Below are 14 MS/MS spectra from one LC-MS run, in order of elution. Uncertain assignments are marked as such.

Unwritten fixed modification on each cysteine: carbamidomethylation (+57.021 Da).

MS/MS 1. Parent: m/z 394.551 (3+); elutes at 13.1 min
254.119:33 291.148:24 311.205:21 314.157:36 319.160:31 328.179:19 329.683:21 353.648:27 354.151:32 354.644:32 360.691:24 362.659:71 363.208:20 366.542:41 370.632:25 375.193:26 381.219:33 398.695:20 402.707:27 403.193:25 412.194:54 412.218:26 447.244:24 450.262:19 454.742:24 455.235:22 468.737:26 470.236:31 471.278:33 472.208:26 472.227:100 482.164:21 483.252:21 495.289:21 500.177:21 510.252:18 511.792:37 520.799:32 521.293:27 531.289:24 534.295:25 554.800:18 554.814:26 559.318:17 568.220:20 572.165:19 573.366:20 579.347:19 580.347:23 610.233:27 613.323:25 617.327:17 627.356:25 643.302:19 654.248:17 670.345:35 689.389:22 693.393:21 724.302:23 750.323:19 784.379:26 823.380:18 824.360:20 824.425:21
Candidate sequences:
- NRSNHDVIVK (0.95)
Annotation:
472.227,b4
362.659,b6²⁺
412.194,b7²⁺
354.151,b6-NH3²⁺
468.737,b8²⁺
403.193,b7-H2O²⁺
534.295,y9²⁺
447.244,y8-H2O²⁺
693.393,y6-NH3
573.366,y5
823.380,b7

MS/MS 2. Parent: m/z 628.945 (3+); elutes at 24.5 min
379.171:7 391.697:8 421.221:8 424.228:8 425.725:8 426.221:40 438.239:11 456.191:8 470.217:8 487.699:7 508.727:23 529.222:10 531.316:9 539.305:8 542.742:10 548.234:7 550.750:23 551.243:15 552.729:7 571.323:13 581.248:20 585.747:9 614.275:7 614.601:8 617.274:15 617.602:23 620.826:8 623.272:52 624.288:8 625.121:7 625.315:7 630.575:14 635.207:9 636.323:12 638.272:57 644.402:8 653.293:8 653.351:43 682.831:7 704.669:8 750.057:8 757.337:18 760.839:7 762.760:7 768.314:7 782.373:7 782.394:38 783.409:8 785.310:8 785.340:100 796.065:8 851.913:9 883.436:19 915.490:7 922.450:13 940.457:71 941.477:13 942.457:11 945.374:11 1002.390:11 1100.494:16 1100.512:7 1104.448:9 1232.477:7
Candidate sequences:
- RYTCGFCGTENINHR (0.99)
Annotation:
785.340,b6
940.457,y8
638.272,b5
623.272,prec-NH3³⁺
653.351,y5
426.221,y3
782.394,y6
550.750,y9²⁺
581.248,b4
883.436,y7
1100.494,y9
922.450,y8-H2O
636.323,y5-NH3
1002.390,b8
945.374,b7
421.221,b3
539.305,y4
624.288,y10²⁺
391.697,y6²⁺
1232.477,b10
768.314,b6-NH3

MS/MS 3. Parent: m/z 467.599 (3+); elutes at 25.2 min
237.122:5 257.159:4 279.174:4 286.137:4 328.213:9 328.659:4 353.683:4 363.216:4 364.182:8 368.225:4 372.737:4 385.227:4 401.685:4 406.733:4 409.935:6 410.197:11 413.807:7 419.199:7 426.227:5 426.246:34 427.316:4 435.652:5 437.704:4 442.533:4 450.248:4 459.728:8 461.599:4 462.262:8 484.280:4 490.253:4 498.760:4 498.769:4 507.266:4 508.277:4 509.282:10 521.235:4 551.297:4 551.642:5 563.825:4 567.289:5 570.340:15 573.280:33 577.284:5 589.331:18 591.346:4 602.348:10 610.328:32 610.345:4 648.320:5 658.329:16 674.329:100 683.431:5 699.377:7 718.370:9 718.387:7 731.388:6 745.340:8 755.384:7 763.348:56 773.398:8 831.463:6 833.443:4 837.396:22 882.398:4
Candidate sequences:
- RKIGDLESNLQK (0.90)
Annotation:
589.331,y5
570.340,b5
718.370,y6
831.463,y7
683.431,b6
257.159,y2-H2O
461.599,prec-H2O³⁺
450.248,b8²⁺
563.825,b10²⁺
406.733,b7²⁺
507.266,b9²⁺
498.760,b9-NH3²⁺

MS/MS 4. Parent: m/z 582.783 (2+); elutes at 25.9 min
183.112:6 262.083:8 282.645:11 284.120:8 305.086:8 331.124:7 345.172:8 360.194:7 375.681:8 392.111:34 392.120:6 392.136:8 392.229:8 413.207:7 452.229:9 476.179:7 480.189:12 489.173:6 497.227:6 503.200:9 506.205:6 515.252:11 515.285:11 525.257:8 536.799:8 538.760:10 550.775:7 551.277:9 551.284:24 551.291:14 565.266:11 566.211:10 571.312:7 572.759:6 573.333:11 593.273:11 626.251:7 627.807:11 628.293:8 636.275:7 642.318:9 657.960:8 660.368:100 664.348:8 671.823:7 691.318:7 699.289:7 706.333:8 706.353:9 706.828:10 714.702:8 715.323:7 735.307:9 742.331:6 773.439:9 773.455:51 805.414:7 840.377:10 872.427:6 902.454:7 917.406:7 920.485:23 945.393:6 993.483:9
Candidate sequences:
- DEM(+15.99)IGQLNTK (0.90)
Annotation:
660.368,y6
773.455,y7
392.111,b3
920.485,y8
452.229,y8-NH3²⁺
345.172,y3-NH3
917.406,b8

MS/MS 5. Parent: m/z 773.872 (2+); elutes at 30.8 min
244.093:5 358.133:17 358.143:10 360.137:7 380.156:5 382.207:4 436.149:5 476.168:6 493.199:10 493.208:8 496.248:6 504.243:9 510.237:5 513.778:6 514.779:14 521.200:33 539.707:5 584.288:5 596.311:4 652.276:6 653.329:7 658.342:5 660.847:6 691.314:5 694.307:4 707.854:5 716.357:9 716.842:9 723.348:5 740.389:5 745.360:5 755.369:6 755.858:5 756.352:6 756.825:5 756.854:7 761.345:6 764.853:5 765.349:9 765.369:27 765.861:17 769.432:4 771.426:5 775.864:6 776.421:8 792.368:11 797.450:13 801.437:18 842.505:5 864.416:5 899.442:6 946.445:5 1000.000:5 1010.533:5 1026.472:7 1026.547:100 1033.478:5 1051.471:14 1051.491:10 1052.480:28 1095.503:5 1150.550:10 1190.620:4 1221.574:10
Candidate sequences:
- NPNAVSTATEWNSR (0.90)
Annotation:
1051.471,y9
792.368,y6
1221.574,y11
1150.550,y10
765.349,prec-NH3²⁺
716.842,y13²⁺
755.369,b8
496.248,b5
691.314,y5
764.853,prec-H2O²⁺
380.156,b4-NH3
946.445,y8-H2O
1033.478,y9-H2O

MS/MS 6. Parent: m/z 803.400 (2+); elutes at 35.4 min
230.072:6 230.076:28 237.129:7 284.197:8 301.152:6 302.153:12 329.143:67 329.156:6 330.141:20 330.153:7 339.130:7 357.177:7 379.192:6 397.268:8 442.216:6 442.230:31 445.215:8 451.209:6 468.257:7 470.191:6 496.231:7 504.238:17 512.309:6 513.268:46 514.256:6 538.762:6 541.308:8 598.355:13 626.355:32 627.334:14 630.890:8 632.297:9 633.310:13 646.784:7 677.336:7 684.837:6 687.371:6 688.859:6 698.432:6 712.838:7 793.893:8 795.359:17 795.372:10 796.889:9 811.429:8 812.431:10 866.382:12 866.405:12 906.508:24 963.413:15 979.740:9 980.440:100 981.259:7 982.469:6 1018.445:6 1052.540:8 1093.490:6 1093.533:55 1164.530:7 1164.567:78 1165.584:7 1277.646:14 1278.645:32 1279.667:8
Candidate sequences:
- NDVIAINAYQNDQK (0.99)
Annotation:
980.440,y8
1164.567,y10
329.143,b3
1093.533,y9
513.268,b5
626.355,b6
442.230,b4
230.076,b2
504.238,y4
795.359,y6
963.413,y8-NH3
1277.646,y11
598.355,a6
866.405,y7
632.297,y5
811.429,b8
284.197,internal-VIA
496.231,b5-NH3
301.152,a3
688.859,y12²⁺
538.762,y9-NH3²⁺

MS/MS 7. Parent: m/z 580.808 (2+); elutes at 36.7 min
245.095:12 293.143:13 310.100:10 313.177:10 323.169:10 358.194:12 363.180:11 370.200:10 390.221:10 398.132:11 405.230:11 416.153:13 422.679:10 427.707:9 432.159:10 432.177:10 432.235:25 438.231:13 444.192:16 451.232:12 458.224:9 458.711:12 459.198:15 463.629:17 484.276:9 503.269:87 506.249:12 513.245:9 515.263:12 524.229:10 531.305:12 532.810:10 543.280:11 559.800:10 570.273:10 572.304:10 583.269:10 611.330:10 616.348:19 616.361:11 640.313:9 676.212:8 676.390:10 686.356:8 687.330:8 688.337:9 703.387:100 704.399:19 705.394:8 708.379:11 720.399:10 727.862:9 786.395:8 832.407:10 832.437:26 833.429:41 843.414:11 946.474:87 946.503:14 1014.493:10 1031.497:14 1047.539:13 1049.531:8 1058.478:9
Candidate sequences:
- LTNESIAAWR (0.99)
Annotation:
703.387,y6
503.269,y4
946.474,y8
832.437,y7
432.235,y3
1047.539,y9
515.263,y9-H2O²⁺
616.361,y5
572.304,prec-NH3²⁺
458.224,b4
686.356,y6-NH3

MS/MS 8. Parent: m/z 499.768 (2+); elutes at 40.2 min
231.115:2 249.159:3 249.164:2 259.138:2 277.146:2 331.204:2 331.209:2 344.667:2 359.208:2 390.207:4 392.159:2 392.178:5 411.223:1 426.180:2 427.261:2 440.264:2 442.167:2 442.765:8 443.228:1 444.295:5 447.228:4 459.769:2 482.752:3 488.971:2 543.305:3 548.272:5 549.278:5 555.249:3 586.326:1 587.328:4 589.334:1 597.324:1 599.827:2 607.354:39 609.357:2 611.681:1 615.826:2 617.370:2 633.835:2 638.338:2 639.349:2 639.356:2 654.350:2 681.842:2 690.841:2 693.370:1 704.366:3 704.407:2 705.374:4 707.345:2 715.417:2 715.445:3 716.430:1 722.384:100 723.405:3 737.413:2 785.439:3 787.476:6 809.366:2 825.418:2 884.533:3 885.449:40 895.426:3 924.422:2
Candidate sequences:
- LYDYLGVR (0.99)
Annotation:
722.384,y6
885.449,y7
607.354,y5
444.295,y4
392.178,b3
704.366,y6-H2O
249.159,a2
555.249,b4
331.209,y3
707.345,b6-H2O
443.228,y7²⁺

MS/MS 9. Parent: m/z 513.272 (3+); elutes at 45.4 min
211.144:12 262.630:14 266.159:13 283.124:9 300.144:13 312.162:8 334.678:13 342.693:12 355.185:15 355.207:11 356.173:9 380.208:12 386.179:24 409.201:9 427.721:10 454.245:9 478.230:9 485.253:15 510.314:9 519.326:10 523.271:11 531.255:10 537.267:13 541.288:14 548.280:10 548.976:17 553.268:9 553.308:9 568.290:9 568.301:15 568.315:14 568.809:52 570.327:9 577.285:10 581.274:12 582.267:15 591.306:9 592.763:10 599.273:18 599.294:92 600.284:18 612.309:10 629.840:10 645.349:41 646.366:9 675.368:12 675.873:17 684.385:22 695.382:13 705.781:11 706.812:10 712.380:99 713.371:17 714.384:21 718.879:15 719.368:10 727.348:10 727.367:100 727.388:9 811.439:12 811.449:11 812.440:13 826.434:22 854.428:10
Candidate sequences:
- FTHVNIVWWAHK (0.99)
Annotation:
727.367,y5
712.380,b6
599.294,b5
645.349,y10²⁺
386.179,b3
826.434,y6
684.385,a6
582.267,b5-NH3
485.253,b4
568.301,y9-NH3²⁺
262.630,y4-NH3²⁺
541.288,y4
266.159,y2-H2O
581.274,b5-H2O
811.449,b7
355.207,y3

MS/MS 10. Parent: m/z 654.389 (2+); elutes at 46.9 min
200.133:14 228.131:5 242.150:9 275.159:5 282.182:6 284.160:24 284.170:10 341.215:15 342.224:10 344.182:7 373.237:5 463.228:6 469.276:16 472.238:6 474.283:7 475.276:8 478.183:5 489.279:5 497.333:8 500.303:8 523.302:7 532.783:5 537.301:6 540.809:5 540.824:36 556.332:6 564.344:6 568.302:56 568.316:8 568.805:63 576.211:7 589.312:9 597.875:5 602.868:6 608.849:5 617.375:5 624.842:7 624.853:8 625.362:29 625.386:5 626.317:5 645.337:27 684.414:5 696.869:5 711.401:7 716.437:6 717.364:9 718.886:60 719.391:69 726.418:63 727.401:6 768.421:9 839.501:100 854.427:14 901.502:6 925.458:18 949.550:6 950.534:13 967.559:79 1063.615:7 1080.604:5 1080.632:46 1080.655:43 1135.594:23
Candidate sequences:
- NILQITEIVHK (0.99)
Annotation:
839.501,y7
967.559,y8
726.418,y6
1080.632,y9
540.824,y9²⁺
625.362,y5
469.276,b4
341.215,b3
950.534,y8-NH3
284.170,y2
242.150,internal-LQ
475.276,y8-H2O²⁺
1063.615,y9-NH3
344.182,internal-ITE
949.550,y8-H2O
472.238,internal-QITE
564.344,b5-H2O
228.131,b2

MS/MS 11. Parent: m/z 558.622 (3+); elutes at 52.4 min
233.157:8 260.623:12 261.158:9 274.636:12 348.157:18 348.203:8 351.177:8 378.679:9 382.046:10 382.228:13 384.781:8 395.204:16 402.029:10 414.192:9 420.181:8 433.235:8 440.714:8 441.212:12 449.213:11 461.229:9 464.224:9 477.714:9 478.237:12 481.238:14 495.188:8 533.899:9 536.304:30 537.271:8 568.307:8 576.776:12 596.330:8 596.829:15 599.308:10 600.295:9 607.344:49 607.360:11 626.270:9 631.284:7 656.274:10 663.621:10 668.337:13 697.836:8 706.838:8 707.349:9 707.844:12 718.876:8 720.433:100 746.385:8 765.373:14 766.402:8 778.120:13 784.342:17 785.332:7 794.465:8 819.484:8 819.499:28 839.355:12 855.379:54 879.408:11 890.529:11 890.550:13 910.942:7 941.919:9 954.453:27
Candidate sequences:
- GTHVCTQAVLAEFLK (0.99)
Annotation:
720.433,y6
855.379,b8
607.344,y5
536.304,y4
819.499,y7
954.453,b9
348.157,internal-AEF
784.342,b7
395.204,b4
707.844,b13²⁺
890.529,y8
656.274,b6
261.158,internal-FL

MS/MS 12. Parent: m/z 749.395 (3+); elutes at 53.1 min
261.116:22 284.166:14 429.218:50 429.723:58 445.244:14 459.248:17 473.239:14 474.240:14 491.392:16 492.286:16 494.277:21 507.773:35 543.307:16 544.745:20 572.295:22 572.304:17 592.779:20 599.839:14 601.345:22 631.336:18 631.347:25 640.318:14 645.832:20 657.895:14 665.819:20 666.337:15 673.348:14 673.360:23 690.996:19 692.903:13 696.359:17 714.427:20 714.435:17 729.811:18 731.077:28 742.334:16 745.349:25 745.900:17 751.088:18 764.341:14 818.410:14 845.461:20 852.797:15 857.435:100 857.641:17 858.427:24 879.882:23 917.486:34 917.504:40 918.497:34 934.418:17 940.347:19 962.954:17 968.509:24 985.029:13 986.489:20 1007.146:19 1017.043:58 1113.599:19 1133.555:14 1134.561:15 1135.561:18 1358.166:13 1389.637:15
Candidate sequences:
- YYGLHALVPVFEPSTPQEAK (0.90)
Annotation:
857.435,y8
429.218,y8²⁺
507.773,b9²⁺
917.486,b8
918.497,b8 13C
986.489,y9
1113.599,b10
1135.561,y10 13C2
459.248,b8²⁺
572.304,y5
1134.561,y10 13C
818.410,b7
473.239,internal-PVFE
673.348,y6
1133.555,y10

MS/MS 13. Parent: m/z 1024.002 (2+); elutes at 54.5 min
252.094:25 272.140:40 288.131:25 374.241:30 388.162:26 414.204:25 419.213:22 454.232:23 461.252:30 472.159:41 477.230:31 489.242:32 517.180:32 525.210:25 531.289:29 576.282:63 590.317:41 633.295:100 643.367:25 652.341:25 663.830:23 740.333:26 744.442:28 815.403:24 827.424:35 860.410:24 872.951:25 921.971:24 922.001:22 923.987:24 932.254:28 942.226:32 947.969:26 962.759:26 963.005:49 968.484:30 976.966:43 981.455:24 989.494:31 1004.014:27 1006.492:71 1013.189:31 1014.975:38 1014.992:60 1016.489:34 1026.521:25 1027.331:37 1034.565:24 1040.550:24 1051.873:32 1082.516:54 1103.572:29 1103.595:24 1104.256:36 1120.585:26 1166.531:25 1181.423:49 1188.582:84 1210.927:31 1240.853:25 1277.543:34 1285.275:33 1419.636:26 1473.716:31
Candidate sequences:
- GFGGVASGPEPLQEMLDSQK (0.90)
Annotation:
633.295,b8
1188.582,y10
576.282,b7
1014.992,prec-H2O²⁺
590.317,y5
489.242,b6
477.230,y4
461.252,a6
815.403,y15²⁺

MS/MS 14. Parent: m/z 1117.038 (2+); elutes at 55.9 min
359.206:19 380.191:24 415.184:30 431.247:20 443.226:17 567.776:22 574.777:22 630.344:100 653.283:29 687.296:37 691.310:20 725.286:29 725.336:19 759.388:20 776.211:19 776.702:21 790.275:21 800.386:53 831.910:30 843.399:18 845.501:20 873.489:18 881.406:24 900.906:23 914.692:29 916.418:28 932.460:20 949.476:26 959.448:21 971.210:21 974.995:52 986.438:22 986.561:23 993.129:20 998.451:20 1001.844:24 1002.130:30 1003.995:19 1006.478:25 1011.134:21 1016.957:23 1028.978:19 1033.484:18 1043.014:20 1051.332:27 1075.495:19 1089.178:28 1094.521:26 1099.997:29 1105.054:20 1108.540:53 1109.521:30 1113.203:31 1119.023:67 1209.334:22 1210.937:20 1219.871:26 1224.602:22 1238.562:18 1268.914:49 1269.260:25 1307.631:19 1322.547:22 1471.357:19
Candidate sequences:
- MPESLEIDDSMILEPASVEK (0.60)
Annotation:
630.344,y6
1108.540,prec-NH3²⁺
800.386,b7
687.296,b6
759.388,y7
1043.014,y19-NH3²⁺

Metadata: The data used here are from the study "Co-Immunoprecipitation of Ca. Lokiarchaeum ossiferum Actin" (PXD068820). The sample derives from Candidatus Lokiarchaeum ossiferum. The study asks which proteins interact with the archaeal actin homologue (Lokiactin) in the Asgard archaeon Candidatus Lokiarchaeum ossiferum, as part of work on actin-dependent protrusion dynamics and crawling motility. Formaldehyde-crosslinked enrichment cultures were lysed, and Lokiactin complexes were immunoprecipitated with an anti-Lokiactin antibody, with IgG beads as the negative control, in replicate pull-downs. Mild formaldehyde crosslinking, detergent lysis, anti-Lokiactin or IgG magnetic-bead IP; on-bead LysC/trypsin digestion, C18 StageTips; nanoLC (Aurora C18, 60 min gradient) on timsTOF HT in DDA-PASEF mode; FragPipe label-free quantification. The sample: material: formaldehyde-crosslinked cell lysate; treatment: anti-Lokiactin antibody pull-down; extract: immunoprecipitation, on-bead digest. The protease here was trypsin. Acquisition instrument: timsTOF HT.